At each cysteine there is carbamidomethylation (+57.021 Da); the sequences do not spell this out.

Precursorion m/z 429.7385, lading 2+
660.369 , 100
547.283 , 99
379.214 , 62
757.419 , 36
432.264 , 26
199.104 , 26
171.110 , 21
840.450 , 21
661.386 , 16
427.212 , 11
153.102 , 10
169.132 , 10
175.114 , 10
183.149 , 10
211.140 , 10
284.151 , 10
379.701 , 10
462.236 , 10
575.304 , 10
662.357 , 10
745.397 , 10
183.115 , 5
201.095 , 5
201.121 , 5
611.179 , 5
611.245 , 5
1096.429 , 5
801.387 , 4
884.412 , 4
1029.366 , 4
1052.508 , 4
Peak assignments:
- y5, 547.283
- y6, 660.369
- y7, 757.419
- y7(2+), 379.214
- b2, 199.104
- b4, 427.212
- a2, 171.110
Best candidate: TPLDGSLR 99%
Calculated monoisotopic mass: 857.4607 Da
Precursor mass error: +2.1 ppm
Bonds covered: 4 of 7
Protein match: Uncharacterized protein LOC101494059 (LOC101494059, A0A1S2Z7T1)
Protein positions: 486-493
Species: Cicer arietinum
Precursor neutral mass: 857.462 Da
Residues whose order the peaks leave open: G5-R8

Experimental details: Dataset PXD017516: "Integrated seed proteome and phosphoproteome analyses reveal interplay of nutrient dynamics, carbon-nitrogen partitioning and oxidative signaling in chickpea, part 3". The sample was prepared from Cicer arietinum. Proteins were proteolysed with trypsin. The measurements were made on TripleTOF 6600.